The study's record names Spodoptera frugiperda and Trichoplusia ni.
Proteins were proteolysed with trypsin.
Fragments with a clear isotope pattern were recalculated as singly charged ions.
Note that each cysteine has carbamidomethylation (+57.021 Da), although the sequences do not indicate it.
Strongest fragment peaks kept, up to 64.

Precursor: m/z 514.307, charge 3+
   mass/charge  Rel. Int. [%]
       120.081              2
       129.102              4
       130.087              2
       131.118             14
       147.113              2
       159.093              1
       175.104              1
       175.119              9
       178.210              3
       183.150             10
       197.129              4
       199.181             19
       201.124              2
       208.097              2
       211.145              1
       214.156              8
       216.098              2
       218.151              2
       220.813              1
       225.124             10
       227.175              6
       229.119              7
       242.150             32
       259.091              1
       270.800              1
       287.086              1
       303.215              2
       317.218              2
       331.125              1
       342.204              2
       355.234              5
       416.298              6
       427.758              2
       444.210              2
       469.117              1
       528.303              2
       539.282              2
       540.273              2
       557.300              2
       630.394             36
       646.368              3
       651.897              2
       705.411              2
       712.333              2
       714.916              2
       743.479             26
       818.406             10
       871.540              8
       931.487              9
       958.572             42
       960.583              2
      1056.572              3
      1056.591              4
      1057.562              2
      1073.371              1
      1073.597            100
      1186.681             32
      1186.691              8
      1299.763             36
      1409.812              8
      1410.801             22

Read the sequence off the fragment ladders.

Since the precursor at m/z 514.307 has charge 3+, its neutral mass is 1539.899 Da.

y series (read from the C-terminus; start 19.018, water plus a proton):
y1 175.119: +156.101 = R
y2 303.215: +128.096 = K
y3 416.298: +113.083 = L/I
y5 630.394: +214.096 = tentatively D + V, order unknown
y6 743.479: +113.085 = L/I
y7 871.540: +128.061 = Q
y8 958.572: +87.032 = S
y9 1073.597: +115.025 = D
y10 1186.681: +113.084 = L/I
y11 1299.763: +113.082 = L/I
Remainder from the last y ion to MH+: 241.14 = tentatively L/I + Q, order unknown

b series, read from the N-terminus, starting from a proton (1.007):
b2 242.150: +241.143 = tentatively L/I + Q, order unknown
b3 355.234: +113.084 = L/I

Combined: [241.143]LLDSQL[214.096]LKR. These steps give only the mass of each gap. Mass does not tell L from I, so L stands for either.

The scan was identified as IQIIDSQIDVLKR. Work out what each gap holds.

241.143: IQ, 241.143 by calculation
214.096: DV, 214.095 by calculation
The whole peptide comes to 1539.898 Da, against 1539.899 measured.

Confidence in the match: very strong
Peak annotations:
175.12: y1
199.18: internal II-CO
201.12: internal ID-CO
214.16: a2
216.10: internal SQ
225.12: b2-NH3
227.18: internal II
229.12: internal ID
242.15: b2
303.22: y2
331.13: internal DSQ
342.20: internal IID
355.23: b3
416.30: y3
427.76: y7-NH3++
444.21: internal IDSQ
630.39: y5
705.41: y12-H2O++
743.48: y6
871.54: y7
958.57: y8
1056.57: y9-NH3
1073.60: y9
1186.68: y10
1299.76: y11
1409.81: y12-H2O
1410.80: y12-NH3